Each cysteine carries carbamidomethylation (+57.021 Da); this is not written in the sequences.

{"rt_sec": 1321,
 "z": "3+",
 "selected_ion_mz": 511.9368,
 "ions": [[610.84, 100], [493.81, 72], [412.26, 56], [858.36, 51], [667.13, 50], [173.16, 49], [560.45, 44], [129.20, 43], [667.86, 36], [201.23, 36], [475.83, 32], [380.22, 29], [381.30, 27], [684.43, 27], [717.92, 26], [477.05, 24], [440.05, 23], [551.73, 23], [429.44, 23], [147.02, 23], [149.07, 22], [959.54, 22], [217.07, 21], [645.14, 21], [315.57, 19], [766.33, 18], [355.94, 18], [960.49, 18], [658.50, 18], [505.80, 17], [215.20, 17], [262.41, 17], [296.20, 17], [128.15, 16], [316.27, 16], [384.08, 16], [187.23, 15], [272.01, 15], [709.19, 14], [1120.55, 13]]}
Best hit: VTLTCTSSGSKPPAK [secure, 99%]
Modified residues: only the fixed ones | Theoretical neutral mass: 1532.7868 Da | Mass error: +1.1 ppm | Share of listed intensity explained: 39% | Backbone bonds with an ion: 8 of 14 | Protein's organism: Danio rerio | Observed mass: 1532.789 Da | Residues whose order the peaks leave open: L3-T4, G9-K11, P12-A14
Peak annotations:
147.02: y1 +K
412.26: y4 +PPA
684.43: y7 +GSK
858.36: y9 +SS
959.54: y10 +T
560.45: y11++ +C
667.13: y13++ +LT
717.92: y14++ +T
201.23: b2 +VT
129.20: y1-H2O
296.20: b3-H2O
173.16: a2

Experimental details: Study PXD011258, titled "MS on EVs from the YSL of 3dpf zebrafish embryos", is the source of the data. The sample was sourced from Danio rerio. Sample details: material: extracellular vesicles. Cleaved with trypsin. How were the spectra acquired? On LTQ Orbitrap, using HCD. Low-resolution MS/MS; allow 0.5 m/z on fragment masses.